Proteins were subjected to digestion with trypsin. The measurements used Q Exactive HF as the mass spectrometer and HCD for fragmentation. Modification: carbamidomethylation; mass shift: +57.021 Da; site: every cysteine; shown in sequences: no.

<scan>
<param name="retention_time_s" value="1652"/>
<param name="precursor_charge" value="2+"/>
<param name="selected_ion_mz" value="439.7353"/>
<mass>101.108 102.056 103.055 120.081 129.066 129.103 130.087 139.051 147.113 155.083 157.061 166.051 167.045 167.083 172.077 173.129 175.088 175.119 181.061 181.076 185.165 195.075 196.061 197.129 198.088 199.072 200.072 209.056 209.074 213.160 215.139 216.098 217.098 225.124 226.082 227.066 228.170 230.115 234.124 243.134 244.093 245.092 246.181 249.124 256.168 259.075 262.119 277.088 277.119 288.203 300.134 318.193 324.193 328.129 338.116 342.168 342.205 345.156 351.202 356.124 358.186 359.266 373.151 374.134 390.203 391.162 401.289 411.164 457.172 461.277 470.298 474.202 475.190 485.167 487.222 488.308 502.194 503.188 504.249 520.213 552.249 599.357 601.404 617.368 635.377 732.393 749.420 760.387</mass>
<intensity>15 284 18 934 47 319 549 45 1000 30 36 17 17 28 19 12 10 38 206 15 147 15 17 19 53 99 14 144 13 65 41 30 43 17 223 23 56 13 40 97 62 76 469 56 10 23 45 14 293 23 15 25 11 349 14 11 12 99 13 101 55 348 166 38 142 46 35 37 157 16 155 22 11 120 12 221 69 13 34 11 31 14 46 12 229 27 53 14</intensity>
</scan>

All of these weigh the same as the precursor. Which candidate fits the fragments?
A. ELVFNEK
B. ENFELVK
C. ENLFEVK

Option B. b and y ions matched: 5 for A, 9 for B and 7 for C.

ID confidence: 0.99
Ion assignments: y1 = 147.113; Imm-F = 120.081; y1-NH3 = 130.087; y2 = 246.181; y3 = 359.266; y1-H2O = 129.103; internal FE = 277.119; a1 = 102.056; y5 = 635.377; b2-H2O = 226.082; y4 = 488.308; b3-H2O = 373.151; y4-H2O = 470.298; internal LV-CO = 185.165; internal FEL = 390.203; internal EL = 243.134; b4-H2O = 502.194; internal LV = 213.160; b2 = 244.093; y2-H2O = 228.170; internal FE-CO = 249.124; y6 = 749.420; b3 = 391.162; internal NF = 262.119; internal EL-CO = 215.139; internal NF-CO = 234.124; b3-NH3 = 374.134; internal NFEL = 504.249; a2 = 216.098; y6-NH3 = 732.393; y5++ = 318.193; b2-NH3 = 227.066; internal EL-H2O = 225.124; Imm-K = 101.108; y5-H2O = 617.368; internal ELV = 342.205; internal ELV-H2O = 324.193